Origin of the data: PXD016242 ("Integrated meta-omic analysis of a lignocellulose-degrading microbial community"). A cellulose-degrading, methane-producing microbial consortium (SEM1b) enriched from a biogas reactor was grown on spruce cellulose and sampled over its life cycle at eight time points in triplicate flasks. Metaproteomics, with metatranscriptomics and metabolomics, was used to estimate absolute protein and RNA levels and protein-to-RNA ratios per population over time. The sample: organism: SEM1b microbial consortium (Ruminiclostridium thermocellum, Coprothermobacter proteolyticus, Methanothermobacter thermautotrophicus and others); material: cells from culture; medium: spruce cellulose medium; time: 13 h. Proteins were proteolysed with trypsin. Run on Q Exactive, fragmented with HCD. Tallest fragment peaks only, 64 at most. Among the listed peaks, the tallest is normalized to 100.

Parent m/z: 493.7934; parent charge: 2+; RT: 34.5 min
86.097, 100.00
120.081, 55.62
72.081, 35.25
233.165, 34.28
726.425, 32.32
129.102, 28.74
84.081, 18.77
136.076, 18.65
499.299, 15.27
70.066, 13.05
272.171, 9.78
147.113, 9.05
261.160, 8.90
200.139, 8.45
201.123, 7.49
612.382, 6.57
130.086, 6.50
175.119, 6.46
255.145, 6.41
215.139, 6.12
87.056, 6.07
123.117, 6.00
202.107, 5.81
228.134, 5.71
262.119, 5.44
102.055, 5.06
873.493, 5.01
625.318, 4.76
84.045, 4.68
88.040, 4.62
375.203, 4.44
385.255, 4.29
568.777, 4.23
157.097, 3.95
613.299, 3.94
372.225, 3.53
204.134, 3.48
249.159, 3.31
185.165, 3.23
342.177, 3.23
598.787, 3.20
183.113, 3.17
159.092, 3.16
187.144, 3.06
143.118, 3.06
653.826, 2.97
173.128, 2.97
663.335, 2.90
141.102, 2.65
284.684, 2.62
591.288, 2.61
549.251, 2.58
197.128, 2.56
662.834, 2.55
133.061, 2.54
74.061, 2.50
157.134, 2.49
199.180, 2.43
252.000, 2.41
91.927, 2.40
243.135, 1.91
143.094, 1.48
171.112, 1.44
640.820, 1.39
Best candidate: LFNINLPR
Chance of being right: 99%
Elemental formula: C46H75N13O11
Mass error: +1.4 ppm
Bonds covered: 7 of 7
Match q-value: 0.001
From protein: Large ribosomal subunit protein uL5 (rplE, F4LSU7)
Taxon: Tepidanaerobacter acetatoxydans
Precursor neutral mass: 985.572 Da
Explained peaks: 70.07: imm P, 86.10: imm L/I, 87.06: imm N, 120.08: imm F, 175.12: y1, 200.14: int NI-CO, 228.13: int NI, 233.17: a2, 255.15: y2-NH3, 261.16: b2, 262.12: int FN, 272.17: y2, 342.18: int NIN, 375.20: b3, 385.26: y3, 499.30: y4, 612.38: y5, 726.43: y6, 873.49: y7